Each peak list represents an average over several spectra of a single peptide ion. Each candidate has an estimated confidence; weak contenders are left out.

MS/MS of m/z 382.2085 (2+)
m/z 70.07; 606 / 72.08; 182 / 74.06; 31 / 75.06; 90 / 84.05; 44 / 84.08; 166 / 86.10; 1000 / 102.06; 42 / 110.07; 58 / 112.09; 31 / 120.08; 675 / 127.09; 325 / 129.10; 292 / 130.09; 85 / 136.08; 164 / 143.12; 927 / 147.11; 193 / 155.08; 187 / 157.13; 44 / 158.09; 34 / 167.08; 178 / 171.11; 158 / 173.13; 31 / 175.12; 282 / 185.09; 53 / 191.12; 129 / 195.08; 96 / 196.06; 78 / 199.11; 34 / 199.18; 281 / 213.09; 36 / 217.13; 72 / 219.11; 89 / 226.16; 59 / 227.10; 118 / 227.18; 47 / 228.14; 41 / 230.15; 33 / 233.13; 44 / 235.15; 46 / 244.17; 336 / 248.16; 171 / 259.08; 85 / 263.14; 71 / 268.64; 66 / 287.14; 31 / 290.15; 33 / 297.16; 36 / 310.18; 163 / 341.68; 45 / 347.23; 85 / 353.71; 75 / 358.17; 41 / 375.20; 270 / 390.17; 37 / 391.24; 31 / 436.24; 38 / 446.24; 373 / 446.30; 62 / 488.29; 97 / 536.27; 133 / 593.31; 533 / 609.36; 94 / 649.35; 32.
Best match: AVFAAER
ID confidence: tentative, 45%
Competing matches: GIFAAER (speculative, 35%); another sequence or form (speculative, 20%)
Assigned peaks (first sequence):
ion	m/z
immonium V	72.08
immonium E-H2O	84.05
immonium E	102.06
immonium R-NH3	112.09
immonium F	120.08
a2	143.12
y1-NH3	158.09
b2	171.11
y1	175.12
y2-NH3	287.14
internal FAA	290.15
y5^2+	297.16
y3-NH3	358.17
y3	375.20
y4	446.24
y5	593.31

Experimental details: Organism(s): Escherichia coli. Fragment ions were generated by HCD.